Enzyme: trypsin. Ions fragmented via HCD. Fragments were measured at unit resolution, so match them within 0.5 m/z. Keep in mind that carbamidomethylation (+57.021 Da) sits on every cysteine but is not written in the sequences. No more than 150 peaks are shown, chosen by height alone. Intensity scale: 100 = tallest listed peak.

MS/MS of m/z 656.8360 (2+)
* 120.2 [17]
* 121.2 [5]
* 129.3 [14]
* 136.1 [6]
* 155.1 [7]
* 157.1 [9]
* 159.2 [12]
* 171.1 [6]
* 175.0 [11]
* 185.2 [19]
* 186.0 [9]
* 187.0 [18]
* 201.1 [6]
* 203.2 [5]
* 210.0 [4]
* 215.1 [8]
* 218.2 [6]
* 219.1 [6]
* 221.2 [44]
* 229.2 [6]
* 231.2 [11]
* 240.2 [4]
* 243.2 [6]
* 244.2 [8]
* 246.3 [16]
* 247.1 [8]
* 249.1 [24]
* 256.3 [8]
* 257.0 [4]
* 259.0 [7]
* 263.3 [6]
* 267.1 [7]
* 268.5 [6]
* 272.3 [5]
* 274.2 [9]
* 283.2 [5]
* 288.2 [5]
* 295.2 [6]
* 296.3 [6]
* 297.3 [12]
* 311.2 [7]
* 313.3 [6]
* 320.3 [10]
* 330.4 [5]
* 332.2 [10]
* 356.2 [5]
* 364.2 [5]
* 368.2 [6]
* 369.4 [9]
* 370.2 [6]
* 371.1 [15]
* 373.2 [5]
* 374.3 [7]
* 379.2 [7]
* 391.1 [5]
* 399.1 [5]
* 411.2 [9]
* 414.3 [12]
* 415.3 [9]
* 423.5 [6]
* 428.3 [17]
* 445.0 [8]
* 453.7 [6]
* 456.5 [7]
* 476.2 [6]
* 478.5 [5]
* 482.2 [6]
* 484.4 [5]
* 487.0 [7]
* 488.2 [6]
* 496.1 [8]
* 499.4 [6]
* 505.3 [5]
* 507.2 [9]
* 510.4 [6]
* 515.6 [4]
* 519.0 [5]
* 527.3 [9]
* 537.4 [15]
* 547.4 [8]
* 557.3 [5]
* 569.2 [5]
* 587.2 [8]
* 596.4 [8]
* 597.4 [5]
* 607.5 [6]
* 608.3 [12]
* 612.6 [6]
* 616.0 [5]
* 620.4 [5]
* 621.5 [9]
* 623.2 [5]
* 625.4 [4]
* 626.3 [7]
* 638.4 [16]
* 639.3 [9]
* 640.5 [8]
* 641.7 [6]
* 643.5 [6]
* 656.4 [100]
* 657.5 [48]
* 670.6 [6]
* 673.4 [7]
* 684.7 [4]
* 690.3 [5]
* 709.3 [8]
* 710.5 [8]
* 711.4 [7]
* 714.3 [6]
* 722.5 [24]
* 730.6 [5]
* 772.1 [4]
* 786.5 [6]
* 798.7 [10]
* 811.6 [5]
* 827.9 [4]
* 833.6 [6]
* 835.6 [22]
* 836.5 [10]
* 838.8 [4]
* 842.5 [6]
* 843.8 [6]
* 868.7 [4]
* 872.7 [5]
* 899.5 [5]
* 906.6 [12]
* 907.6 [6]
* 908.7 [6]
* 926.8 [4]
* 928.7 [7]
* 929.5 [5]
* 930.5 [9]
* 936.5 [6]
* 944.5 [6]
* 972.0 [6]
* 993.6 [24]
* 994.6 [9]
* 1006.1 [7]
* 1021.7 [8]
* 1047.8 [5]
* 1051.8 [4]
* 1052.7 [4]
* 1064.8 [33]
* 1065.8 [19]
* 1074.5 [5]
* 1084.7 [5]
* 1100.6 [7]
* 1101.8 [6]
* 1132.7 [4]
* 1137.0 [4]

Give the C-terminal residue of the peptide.
Arginine [R].

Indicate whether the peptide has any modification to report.
Negative.

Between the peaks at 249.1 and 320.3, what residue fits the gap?
Measured gap 71.2 versus residue mass 71.0: a match to alanine (A).

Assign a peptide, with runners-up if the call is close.
TFASALNAYQAR, probability 0.99

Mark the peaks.
- 221.2: a2
- 1064.8: y10
- 722.5: y6
- 993.6: y9
- 249.1: b2
- 835.6: y7
- 1065.8: y10 iso1
- 120.2: imm. F
- 246.3: y2
- 537.4: y4
- 906.6: y8
- 231.2: b2-H2O
- 836.5: y7 iso1
- 320.3: b3
- 994.6: y9 iso1
- 374.3: y3
- 229.2: y2-NH3
- 907.6: y8 iso1